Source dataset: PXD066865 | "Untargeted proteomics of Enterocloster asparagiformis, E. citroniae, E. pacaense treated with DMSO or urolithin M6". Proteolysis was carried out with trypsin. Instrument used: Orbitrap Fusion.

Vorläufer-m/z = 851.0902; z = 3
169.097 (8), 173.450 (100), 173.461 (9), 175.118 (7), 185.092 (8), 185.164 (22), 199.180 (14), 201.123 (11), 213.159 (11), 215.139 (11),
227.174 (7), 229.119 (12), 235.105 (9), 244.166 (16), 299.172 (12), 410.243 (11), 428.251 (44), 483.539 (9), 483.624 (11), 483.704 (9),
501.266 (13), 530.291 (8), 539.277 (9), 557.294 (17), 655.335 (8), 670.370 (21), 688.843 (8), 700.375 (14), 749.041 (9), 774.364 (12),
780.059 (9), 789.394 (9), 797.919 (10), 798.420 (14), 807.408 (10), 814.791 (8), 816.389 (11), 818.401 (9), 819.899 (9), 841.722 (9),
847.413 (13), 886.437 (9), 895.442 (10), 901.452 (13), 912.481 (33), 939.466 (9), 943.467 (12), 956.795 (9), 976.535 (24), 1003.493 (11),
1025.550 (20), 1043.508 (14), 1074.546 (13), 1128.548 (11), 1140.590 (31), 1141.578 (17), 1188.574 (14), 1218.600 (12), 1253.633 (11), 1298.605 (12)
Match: IVSETYNQDFTIDLNQLEPSPK
How sure: 99%
Runners-up: none close
Chemical formula: C113H175N27O40
Calculated mass: 2550.2490 Da
Error: -0.1 ppm
Matched intensity: 31%
Bonds covered: 10 of 21
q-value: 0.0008
From protein: GHMP kinase, N-terminal domain protein (CLOSTASPAR_02360, C0CZD3)
Residues: 98-119
Taxon: [Clostridium] asparagiforme
Order not fixed by the main ion series: I1-V2, S3-T5, Y6-T11, N15-Q16, P19-S20, P21-K22
Fragment matches:
- 185.164: a(2)
- 213.159: b(2)
- 244.166: y(2)
- 410.243: y(4)-H2O
- 428.251: y(4)
- 530.291: b(5)
- 539.277: y(5)-H2O
- 557.294: y(5)
- 670.370: y(6)
- 895.442: y(8)-NH3
- 912.481: y(8)
- 1025.550: y(9)
- 1140.590: y(10)
- 1298.605: b(11)